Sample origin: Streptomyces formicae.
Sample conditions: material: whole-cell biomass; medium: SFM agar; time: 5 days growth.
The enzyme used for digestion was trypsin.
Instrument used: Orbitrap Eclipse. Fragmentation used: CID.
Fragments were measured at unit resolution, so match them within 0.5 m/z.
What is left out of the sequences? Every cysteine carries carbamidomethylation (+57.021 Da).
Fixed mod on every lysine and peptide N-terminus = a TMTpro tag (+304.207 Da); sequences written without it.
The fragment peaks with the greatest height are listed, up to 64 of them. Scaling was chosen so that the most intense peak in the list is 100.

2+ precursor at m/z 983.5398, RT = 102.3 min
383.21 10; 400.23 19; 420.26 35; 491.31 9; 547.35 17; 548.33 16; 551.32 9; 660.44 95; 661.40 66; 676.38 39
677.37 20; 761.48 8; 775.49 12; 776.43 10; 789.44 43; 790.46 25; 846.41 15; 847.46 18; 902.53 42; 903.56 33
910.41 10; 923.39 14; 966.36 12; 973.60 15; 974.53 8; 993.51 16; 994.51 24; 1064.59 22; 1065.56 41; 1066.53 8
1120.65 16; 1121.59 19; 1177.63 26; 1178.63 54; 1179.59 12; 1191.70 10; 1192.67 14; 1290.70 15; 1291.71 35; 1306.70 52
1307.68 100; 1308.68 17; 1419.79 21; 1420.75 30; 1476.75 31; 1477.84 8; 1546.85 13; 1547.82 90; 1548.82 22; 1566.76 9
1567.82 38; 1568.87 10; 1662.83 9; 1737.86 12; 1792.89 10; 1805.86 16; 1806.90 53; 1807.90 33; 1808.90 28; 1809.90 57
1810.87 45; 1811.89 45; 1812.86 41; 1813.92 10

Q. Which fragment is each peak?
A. 400.23: y4, 547.35: y5, 660.44: y6, 775.49: y7, 846.41: y8, 993.51: y9, 1064.59: y10, 1177.63: y11, 1290.70: y12, 1546.85: y15, 420.26: b1, 491.31: b2, 548.33: b3, 676.38: b4, 789.44: b5, 902.53: b6, 973.60: b7, 1120.65: b8, 1191.70: b9, 1306.70: b10, 1419.79: b11, 1566.76: b12, 383.21: y4-NH3, 761.48: a5, 677.37: b4 M+1, 790.46: b5 M+1

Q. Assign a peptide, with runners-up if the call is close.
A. DAGQILAFADIFPGAR (almost certain, 99%)

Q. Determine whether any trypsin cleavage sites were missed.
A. Zero missed sites.

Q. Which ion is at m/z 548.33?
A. Identity of m/z 548.33: b3 - the first 3 residues (DAG), charge 1+.

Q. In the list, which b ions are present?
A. b1, b2, b3, b4, b5, b6, b7, b8, b9, b10, b11 and b12.